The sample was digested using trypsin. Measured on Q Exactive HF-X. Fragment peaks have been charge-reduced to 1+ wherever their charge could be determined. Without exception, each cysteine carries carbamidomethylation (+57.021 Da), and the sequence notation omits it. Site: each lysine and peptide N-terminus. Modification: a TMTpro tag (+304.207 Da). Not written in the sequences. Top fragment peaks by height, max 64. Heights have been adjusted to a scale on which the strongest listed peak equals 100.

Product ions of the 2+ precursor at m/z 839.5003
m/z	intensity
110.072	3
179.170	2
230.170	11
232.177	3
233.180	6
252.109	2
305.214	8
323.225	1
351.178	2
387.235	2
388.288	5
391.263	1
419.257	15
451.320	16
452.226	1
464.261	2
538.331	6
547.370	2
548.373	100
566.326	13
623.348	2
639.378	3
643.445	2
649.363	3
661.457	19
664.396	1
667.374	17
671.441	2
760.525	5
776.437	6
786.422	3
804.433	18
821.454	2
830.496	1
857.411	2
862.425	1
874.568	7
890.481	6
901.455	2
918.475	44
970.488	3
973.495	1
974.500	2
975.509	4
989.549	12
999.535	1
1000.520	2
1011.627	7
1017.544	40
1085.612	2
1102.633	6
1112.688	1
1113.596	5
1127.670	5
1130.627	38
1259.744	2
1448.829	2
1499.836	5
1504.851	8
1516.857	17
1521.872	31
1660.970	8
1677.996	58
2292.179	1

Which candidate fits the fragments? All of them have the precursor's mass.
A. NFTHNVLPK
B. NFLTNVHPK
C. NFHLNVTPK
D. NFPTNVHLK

A, NFTHNVLPK.

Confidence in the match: 0.99
Labelled peaks:
  110.072 H immonium
  252.109 int HN
  305.214 tag ion
  351.178 int HNV
  391.263 a1
  419.257 b1
  451.320 y1
  452.226 int THNV
  464.261 int HNVL
  538.331 a2
  548.373 y2
  566.326 b2
  639.378 a3
  643.445 y3-18
  649.363 b3-18
  661.457 y3
  667.374 b3
  760.525 y4
  776.437 a4
  786.422 b4-18
  804.433 b4
  830.496 p-18^2
  874.568 y5
  890.481 a5
  901.455 b5-17
  918.475 b5
  989.549 a6
  999.535 b6-18
  1000.520 b6-17
  1011.627 y6
  1017.544 b6
  1102.633 a7
  1113.596 b7-17
  1130.627 b7
  1259.744 y8
  1677.996 p